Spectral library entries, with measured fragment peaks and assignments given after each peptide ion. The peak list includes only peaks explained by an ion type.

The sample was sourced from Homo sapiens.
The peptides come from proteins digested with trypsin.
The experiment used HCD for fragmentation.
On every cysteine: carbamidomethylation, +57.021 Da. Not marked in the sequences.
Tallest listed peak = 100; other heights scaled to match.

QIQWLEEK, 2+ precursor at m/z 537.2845
[
- 129.10   24 y1-18
- 130.09   15 y1-17
- 147.11   30 y1
- 159.09   13 Imm-W
- 214.15   40 a2
- 224.14   16 b2-18
- 225.12   23 b2-17
- 242.15   18 b2
- 258.14   29 y2-18
- 276.16   34 y2
- 352.20   15 b3-18
- 353.18   44 b3-17
- 387.19   32 y3-18
- 405.20   24 y3
- 407.71   15 y6-18^2
- 518.28   46 y4
- 528.28   100 p-18^2
- 539.26   18 b4-17
- 651.36   11 b5-18
- 704.36   65 y5
- 780.40   19 b6-18
- 814.40   12 y6-18
- 815.39   41 y6-17
- 832.42   35 y6
]
Confidence in the match: very strong, 99%

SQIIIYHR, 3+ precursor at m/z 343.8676
[
- 110.07   10 Imm-H
- 136.08   17 Imm-Y
- 175.12   29 y1
- 199.07   4 b2-17
- 199.18   53 II-28 internal
- 216.10   29 b2
- 227.18   21 II internal
- 238.12   4 y3^2
- 242.15   3 QI internal
- 294.67   17 y4^2
- 312.18   26 y2
- 329.18   8 b3
- 351.21   10 y5^2
- 407.75   4 y6^2
- 458.22   3 y3-17
- 463.27   14 y7-17^2
- 475.24   91 y3
- 588.33   100 y4
- 701.41   22 y5
]
Confidence in the match: strong, 90%
Other candidates: GASLLLYHR | very weak, 10%

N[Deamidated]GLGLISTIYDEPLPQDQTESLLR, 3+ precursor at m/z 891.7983
[
- 175.12   6 y1
- 226.12   8 PQ internal
- 245.08   2 DE internal
- 341.15   3 PQD internal
- 401.29   2 y3
- 456.25   8 b5
- 488.32   3 y4
- 541.33   2 a6
- 569.33   11 b6
- 584.80   6 y10-18^2
- 585.29   3 y10-17^2
- 593.81   100 y10^2
- 617.36   2 y5
- 656.36   2 b7
- 698.87   11 y12^2
- 718.41   3 y6
- 846.47   5 y7
- 852.48   12 b9-18
- 870.50   3 b9
- 961.50   16 y8
- 1033.54   2 b10
- 1089.55   3 y9
- 1148.58   2 b11
- 1186.61   71 y10
- 1259.61   2 b12-18
- 1277.63   10 b12
- 1299.68   3 y11
- 1396.73   7 y12
- 1487.76   3 b14
]
Confidence in the match: very strong, 99%

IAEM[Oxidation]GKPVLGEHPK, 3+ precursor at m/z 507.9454
[
- 110.07   8 Imm-H
- 129.10   59 y1-18
- 157.13   47 a2
- 169.13   9 PV-28 internal
- 185.13   32 b2
- 186.13   30 GK internal
- 197.13   60 PV internal
- 201.09   11 AE internal
- 226.16   6 y2-18
- 244.17   57 y2
- 277.09   7 EM[Oxidation] internal
- 300.16   7 LGE internal
- 333.16   20 M[Oxidation]GK internal
- 381.23   6 y3
- 567.29   36 y5
- 604.83   8 y11^2
- 605.33   9 y11^2 isotope
- 633.34   23 PVLGEH internal
- 669.35   20 y12^2
- 669.85   27 y12^2 isotope
- 672.88   24 y13-64^2
- 673.38   24 y13-64^2 isotope
- 680.37   32 y6
- 704.87   51 y13^2
- 876.50   100 y8
]
Confidence in the match: very strong, 99%

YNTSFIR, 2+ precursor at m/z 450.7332
[
- 120.08   5 Imm-F
- 136.08   100 Imm-Y
- 158.09   1 y1-17
- 175.12   17 y1
- 216.10   1 NT internal
- 250.12   4 a2
- 261.09   11 b2-17
- 278.11   16 b2
- 288.20   5 y2
- 303.17   1 y5-18^2
- 360.20   7 y6-18^2
- 435.27   17 y3
- 441.73   3 p-18^2
- 442.22   5 p-17^2
- 522.30   23 y4
- 605.34   5 y5-18
- 623.35   60 y5
- 719.39   14 y6-18
- 720.37   17 y6-17
- 737.40   33 y6
]
Confidence in the match: very strong, 99%